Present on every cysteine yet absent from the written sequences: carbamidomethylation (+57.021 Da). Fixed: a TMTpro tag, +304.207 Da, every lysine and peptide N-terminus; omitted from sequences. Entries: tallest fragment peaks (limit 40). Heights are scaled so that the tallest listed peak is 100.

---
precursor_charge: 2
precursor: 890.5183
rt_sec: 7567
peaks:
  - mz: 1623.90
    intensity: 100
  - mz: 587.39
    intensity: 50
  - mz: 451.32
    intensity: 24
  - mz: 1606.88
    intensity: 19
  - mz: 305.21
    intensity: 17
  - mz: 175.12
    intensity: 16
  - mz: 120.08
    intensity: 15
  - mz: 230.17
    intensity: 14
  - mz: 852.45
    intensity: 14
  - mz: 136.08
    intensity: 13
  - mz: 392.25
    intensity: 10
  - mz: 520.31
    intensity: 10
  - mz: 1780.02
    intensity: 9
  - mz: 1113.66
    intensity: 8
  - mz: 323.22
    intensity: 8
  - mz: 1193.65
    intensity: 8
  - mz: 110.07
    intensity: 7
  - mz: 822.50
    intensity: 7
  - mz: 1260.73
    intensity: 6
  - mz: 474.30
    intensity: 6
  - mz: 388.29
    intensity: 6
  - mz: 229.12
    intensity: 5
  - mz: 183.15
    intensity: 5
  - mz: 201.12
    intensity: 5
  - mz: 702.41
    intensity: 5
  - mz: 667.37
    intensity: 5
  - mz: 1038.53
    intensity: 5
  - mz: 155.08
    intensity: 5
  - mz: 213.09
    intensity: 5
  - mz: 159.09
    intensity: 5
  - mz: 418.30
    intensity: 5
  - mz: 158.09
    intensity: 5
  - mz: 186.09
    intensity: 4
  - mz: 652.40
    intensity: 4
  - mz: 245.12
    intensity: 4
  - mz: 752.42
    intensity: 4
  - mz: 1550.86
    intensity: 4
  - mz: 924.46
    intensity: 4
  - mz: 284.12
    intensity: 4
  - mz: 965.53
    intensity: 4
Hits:
  SQFGQILDILVSR (99%)
PTMs: only the fixed ones
Calculated mass: 1779.0215 Da
Mass error: +0.3 ppm
Intensity explained: 42%
Backbone bonds with an ion: 9 of 12
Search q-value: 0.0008
Specificity: one end was not made by the enzyme
What each peak is:
175.12 y1
474.30 y4
587.39 y5
702.41 y6
1113.66 y10
1260.73 y11
392.25 b1
520.31 b2
667.37 b3
852.45 b5
965.53 b6
1193.65 b8
158.09 y1-NH3
245.12 y2-NH3
1780.02 prec
120.08 F immonium
305.21 tag ion

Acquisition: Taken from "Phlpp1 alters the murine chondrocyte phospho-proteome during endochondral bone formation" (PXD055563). Taxon: Mus musculus. Sample details: material: chondrocytes; extract: total protein (unenriched); fraction: 09. The proteins underwent trypsin digestion. Acquisition instrument: Orbitrap Fusion Lumos.